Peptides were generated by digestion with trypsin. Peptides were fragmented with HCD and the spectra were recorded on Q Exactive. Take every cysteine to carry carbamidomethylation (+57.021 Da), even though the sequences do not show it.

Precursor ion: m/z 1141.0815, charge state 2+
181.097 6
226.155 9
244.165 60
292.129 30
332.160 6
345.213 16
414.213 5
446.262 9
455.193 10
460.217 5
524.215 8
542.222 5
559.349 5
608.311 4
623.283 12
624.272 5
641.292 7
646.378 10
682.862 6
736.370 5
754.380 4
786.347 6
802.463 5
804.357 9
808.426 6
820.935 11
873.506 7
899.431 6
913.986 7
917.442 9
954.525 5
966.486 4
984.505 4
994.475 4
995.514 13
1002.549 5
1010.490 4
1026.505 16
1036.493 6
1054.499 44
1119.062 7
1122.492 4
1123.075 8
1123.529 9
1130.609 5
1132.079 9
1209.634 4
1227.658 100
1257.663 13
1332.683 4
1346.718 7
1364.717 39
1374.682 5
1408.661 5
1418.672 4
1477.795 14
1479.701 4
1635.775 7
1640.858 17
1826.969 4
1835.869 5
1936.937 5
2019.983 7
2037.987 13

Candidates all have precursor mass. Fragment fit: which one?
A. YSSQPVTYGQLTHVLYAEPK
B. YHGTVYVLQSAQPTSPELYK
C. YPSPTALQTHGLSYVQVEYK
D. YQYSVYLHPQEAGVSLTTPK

YQYSVYLHPQEAGVSLTTPK (D).

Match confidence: 0.99
Peak identities: 226.155 (y2-H2O+); 244.165 (y2+); 292.129 (b2+); 345.213 (y3+); 414.213 (int(YLH)); 446.262 (y4+); 455.193 (b3+); 524.215 (b4-H2O+); 542.222 (b4+); 559.349 (y5+); 623.283 (b5-H2O+); 624.272 (b5-NH3+); 641.292 (b5+); 646.378 (y6+); 682.862 (y13++); 786.347 (b6-H2O+); 802.463 (y8+); 804.357 (b6+); 820.935 (y15++); 873.506 (y9+); 899.431 (b7-H2O+); 913.986 (y17++); 917.442 (b7+); 995.514 (y18++); 1002.549 (y10+); 1010.490 (b18-H2O++); 1026.505 (a8+); 1036.493 (b8-H2O+); 1054.499 (b8+); 1130.609 (y11+); 1132.079 (precursor-H2O++); 1209.634 (y12-H2O+); 1227.658 (y12+); 1346.718 (y13-H2O+); 1364.717 (y13+); 1408.661 (b11+); 1477.795 (y14+); 1479.701 (b12+); 1635.775 (b14+); 1640.858 (y15+); 1826.969 (y17+); 1936.937 (b17+); 2019.983 (b18-H2O+); 2037.987 (b18+)